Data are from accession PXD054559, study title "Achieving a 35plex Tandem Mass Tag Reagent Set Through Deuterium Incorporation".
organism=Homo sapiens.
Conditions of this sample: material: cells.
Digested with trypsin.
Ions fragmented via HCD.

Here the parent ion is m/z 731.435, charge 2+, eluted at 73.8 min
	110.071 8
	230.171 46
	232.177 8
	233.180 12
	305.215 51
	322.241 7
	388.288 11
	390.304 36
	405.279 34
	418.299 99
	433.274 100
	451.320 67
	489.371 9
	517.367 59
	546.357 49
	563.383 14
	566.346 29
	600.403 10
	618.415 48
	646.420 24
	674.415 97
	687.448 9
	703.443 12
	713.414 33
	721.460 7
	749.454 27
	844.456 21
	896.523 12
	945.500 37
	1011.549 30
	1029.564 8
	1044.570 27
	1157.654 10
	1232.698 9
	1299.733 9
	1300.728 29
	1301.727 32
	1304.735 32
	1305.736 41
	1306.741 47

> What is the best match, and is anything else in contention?
(+304.21)-LVTMFDK(+304.21) (0.99)

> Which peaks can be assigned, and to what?
418.299 is b1 | 451.320 is y1 | 517.367 is b2 | 305.215 is intact tag | 618.415 is b3 | 945.500 is y5 | 390.304 is a1 | 713.414 is y3 | 1011.549 is b6 | 566.346 is y2 | 1044.570 is y6 | 749.454 is b4 | 844.456 is y4 | 896.523 is b5 | 600.403 is b3-18 | 489.371 is a2 | 721.460 is a4

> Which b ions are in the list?
b1, b2, b3, b4, b5 and b6.

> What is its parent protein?
Chaperone Ric-8A (RIC8A, Q9NPQ8), residues 483 to 489.